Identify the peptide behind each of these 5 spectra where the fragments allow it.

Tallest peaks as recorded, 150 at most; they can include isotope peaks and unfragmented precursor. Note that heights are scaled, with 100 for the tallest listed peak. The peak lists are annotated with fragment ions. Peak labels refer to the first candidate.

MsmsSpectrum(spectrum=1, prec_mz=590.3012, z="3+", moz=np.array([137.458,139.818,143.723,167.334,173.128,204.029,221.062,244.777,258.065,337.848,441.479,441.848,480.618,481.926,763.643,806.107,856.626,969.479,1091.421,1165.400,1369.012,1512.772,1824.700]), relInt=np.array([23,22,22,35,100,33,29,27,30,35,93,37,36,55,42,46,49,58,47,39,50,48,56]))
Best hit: unknown

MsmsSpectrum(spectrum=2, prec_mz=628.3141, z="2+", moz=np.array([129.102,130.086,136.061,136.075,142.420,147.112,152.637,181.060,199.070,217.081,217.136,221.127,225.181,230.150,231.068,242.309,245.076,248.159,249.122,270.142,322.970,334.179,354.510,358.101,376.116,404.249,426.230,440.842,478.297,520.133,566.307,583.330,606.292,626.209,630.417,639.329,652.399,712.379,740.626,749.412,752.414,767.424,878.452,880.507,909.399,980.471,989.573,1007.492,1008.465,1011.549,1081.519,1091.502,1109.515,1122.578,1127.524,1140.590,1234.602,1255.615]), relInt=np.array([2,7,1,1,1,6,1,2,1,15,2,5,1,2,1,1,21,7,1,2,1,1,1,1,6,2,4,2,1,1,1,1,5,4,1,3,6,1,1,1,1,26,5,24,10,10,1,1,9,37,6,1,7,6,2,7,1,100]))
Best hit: no peptide assigned

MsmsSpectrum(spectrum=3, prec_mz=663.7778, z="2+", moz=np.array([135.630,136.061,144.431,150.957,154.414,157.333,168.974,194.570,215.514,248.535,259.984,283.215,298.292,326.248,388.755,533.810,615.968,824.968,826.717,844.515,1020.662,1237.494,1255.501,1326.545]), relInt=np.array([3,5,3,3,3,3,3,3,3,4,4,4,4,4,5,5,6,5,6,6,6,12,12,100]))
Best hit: not identified

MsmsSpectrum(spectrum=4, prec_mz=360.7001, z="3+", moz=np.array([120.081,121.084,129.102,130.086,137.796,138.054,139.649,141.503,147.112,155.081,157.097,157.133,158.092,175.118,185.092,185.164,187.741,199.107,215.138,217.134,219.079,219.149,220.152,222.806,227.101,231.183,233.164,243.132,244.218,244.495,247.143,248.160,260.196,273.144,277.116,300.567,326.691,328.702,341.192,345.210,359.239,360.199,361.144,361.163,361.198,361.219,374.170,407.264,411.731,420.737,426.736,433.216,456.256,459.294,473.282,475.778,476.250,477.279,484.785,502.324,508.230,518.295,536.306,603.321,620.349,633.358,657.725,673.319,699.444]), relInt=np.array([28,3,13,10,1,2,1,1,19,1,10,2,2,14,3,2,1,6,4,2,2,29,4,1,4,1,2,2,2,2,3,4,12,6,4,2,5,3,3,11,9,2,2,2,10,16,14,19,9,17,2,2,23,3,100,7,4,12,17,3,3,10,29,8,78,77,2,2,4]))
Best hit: unidentified

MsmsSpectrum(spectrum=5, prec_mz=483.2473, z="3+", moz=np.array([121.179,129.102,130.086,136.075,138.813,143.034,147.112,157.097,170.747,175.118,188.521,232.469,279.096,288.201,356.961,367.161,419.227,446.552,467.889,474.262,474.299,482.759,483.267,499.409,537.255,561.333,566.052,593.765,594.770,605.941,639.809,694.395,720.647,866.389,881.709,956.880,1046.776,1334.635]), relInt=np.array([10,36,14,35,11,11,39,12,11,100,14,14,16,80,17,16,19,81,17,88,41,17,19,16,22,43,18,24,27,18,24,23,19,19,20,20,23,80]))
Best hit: none found

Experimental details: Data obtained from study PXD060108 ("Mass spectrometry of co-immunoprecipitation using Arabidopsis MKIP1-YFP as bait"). The analysed material came from Arabidopsis thaliana. Co-immunoprecipitation with anti-YFP beads coupled to shotgun proteomics was used to identify proteins bound to the plastid protein MKIP1 in Arabidopsis lines expressing MKIP1-YFP, with untransformed wild-type (Col-0) plants as controls. Three independent experiments with multiple replicate plants were analysed separately. Proteolysis: trypsin. The mass spectrometer used for acquisition was Q Exactive. Multiply charged fragments may be listed at their singly charged m/z, since the data were charge-deconvoluted.